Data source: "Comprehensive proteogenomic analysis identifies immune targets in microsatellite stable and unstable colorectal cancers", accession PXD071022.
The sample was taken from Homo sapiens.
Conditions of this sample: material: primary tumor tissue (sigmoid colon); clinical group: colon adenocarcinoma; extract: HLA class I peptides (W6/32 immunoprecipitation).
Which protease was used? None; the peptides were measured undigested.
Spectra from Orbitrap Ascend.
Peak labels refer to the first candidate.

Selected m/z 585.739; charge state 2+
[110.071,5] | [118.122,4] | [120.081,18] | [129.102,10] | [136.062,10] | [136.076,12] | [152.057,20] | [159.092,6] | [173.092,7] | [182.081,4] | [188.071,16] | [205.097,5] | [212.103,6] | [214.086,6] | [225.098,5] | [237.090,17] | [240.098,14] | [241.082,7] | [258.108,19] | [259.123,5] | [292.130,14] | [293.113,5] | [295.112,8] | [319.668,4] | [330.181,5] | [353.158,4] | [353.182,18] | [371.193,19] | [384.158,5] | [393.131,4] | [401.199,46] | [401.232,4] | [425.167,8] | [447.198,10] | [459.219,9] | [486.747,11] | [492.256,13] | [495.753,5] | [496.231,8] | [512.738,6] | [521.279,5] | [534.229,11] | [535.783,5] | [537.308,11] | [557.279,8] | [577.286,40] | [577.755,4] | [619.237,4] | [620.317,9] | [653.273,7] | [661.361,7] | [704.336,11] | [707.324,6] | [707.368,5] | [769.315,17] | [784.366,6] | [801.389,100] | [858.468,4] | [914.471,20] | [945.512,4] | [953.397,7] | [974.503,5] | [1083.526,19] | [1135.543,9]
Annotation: 205.097 (y1 +W) | 292.130 (y2 +S) | 258.108 (b2 +QE) | 240.098 (b2-H2O) | 241.082 (b2-NH3) | 619.237 (b5-NH3) | 136.076 (immonium Y) | 159.092 (immonium W)
Candidates:
  QETNYQDSW, probability 90%
Formula: C50H67N13O20
Calculated mass: 1169.4625 Da
Intensity explained: 11%
Cleavages seen: 3 of 8
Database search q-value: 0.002
Source protein: Microtubule-actin cross-linking factor 1, isoforms 1/2/3/4/5 (MACF1, Q9UPN3)
Location: 3147-3155
Precursor neutral mass: 1169.463 Da
Probably mixed in: QELPGLSHQY, charge 2, m/z 586.29; its peaks: 182.081 (y1) | 371.193 (b3) | 447.198 (y3) | 534.229 (y4) | 704.336 (y6) | 801.389 (y7) | 914.471 (y8)